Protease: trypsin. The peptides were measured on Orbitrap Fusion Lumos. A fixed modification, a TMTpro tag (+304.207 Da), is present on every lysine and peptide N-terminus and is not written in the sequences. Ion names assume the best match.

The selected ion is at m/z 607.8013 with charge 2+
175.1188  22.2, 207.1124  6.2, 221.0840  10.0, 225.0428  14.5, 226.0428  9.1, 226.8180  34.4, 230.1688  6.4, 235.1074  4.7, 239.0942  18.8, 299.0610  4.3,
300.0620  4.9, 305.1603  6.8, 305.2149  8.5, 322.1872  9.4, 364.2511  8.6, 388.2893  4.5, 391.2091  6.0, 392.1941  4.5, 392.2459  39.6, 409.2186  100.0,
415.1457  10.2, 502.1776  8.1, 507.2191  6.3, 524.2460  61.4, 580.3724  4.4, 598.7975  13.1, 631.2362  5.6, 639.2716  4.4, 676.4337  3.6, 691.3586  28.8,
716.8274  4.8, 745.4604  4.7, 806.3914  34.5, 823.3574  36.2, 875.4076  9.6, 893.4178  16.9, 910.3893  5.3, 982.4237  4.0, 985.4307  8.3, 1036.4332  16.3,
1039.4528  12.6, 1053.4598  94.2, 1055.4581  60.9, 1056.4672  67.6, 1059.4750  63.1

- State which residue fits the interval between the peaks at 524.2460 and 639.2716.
  Gap of 115.0256 observed, consistent with residue mass 115.0269 for aspartate (D).

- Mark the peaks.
  - 175.1188: y1 +R
- 322.1872: y2 +F
- 409.2186: y3 +S
- 524.2460: y4 +D
- 639.2716: y5 +D
- 823.3574: y7 +PS
- 392.2459: b1 +S
- 691.3586: b4 +PSD
- 806.3914: b5 +D
- 893.4178: b6 +S
- 305.1603: y2-NH3
- 391.2091: y3-H2O
- 392.1941: y3-NH3
- 507.2191: y4-NH3
- 875.4076: b6-H2O
- 364.2511: a1
- 598.7975: precursor-H2O^2
- 207.1124: int SF-CO
- 235.1074: int SF
- 415.1457: int PSDD
- 502.1776: int PSDDS
- 305.2149: intact tag

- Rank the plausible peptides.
  SPSDDSFR
Conf.: 99%
Close rivals: nothing close

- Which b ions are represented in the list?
  b1, b4, b5 and b6.

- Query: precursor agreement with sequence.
  Theoretical m/z = 607.8023, thus error = -1.6 ppm.

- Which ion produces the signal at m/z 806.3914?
  m/z 806.3914 represents b5, namely the first 5 residues (SPSDD), charge 1+.

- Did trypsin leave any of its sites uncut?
  Zero missed sites.